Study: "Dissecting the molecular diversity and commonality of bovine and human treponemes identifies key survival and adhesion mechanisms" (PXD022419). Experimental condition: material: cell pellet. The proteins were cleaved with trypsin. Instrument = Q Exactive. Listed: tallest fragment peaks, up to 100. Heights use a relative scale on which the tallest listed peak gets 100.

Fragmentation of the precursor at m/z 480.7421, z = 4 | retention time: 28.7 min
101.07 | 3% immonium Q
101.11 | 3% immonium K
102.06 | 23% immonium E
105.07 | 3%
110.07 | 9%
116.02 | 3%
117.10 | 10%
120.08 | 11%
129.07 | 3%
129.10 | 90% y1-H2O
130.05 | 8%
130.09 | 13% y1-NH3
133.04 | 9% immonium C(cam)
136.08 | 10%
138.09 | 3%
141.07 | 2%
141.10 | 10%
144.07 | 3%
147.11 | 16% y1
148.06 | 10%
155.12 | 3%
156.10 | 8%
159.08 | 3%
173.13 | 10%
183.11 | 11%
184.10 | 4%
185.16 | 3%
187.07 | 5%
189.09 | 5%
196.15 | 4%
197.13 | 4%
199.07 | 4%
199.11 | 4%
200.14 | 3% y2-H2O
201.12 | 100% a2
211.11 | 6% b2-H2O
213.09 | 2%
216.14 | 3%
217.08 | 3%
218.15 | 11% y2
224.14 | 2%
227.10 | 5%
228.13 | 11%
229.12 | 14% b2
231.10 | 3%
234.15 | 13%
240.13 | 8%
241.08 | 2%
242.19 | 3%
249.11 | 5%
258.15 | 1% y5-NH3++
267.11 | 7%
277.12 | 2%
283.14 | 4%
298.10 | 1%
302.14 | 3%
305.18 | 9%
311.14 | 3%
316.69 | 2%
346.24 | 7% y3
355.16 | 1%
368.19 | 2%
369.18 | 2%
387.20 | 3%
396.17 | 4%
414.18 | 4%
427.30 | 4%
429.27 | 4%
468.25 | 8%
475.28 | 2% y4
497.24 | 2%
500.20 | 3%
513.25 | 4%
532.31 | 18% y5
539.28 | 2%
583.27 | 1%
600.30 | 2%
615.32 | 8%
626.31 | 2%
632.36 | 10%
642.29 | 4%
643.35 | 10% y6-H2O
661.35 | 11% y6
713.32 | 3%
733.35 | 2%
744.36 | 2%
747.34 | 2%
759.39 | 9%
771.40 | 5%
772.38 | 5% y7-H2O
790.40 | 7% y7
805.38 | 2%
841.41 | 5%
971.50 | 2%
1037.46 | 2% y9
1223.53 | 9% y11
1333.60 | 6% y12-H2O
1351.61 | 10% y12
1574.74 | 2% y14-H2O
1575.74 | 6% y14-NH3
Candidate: DLVQLKGESC(+57.02)EEGEKAK (99%)
Modified residues: carbamidomethylation on C10 | Elemental formula: C79H134N22O31S | Calculated monoisotopic mass: 1918.9306 Da | Share of listed intensity explained: 53% | Bond coverage: 11 of 16 | Measured neutral mass: 1918.939 Da | Residues whose order the peaks leave open: D1-L2, V3-L5, G7-E8, S9-C10